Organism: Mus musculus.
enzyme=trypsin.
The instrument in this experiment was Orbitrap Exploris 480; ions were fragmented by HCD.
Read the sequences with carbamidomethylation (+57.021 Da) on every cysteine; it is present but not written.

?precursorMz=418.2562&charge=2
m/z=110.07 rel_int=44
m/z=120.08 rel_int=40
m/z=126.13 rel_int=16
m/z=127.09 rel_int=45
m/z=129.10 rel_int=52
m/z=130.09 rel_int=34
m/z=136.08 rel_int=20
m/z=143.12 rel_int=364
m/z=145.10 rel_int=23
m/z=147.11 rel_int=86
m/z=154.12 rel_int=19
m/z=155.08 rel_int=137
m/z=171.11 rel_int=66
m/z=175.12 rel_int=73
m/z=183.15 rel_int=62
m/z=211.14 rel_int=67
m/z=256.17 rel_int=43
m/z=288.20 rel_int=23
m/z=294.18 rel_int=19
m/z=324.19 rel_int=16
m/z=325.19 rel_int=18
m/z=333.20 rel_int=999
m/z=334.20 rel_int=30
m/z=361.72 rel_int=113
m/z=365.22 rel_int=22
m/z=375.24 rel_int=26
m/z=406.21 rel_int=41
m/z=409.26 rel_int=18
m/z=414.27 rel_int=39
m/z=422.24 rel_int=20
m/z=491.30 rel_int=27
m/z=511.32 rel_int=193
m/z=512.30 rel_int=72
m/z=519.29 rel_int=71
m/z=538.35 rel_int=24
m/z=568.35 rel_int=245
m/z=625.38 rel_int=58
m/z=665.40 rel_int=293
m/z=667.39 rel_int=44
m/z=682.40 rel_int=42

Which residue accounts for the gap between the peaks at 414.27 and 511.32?
The residue matching the gap of 97.05 is proline (P), residue mass 97.05.

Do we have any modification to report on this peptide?
None.

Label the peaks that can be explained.
- internal-PG-CO, 127.09
- y1-H2O, 129.10
- y1-NH3, 130.09
- a2, 143.12
- y1, 147.11
- internal-PG, 155.08
- b2, 171.11
- internal-LP-CO, 183.15
- internal-LP, 211.14
- y5²⁺, 256.17
- y7²⁺, 333.20
- internal-LPGP, 365.22
- internal-PGPPG, 406.21
- y4, 414.27
- b5, 422.24
- a6, 491.30
- y5, 511.32
- b6, 519.29
- y6, 568.35
- y7, 665.40

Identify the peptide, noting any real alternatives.
  GLPGPPGIK - strong
  GLPGPIGPK - very weak
More than one sequence is compatible with the scan.

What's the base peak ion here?
It is y7²⁺ at m/z 333.20: the last 7 residues (PGPPGIK), charge 2+.